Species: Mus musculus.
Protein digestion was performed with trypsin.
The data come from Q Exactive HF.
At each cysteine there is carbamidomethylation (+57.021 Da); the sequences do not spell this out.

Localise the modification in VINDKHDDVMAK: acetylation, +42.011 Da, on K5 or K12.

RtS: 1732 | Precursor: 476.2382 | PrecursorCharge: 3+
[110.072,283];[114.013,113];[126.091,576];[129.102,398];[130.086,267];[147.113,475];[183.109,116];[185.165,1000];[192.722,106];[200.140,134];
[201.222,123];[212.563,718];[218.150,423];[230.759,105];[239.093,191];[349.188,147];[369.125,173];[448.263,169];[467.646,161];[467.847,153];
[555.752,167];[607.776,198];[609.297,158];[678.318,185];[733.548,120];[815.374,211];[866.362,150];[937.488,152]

It is on K5, making the peptide VINDK(ac)HDDVMAK. The fragment evidence, y1 at 147.113, y2 at 218.150 and y7 at 815.374, agrees with K5 but not with K12.

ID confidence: 98%
Peak annotations:
- immonium H, 110.07
- immonium K(ac)-NH3, 126.09
- y1-H2O, 129.10
- y1-NH3, 130.09
- y1, 147.11
- a2, 185.17
- y2-H2O, 200.14
- y2, 218.15
- y3, 349.19
- y4, 448.26
- y10(2+), 607.78
- y6, 678.32
- y7, 815.37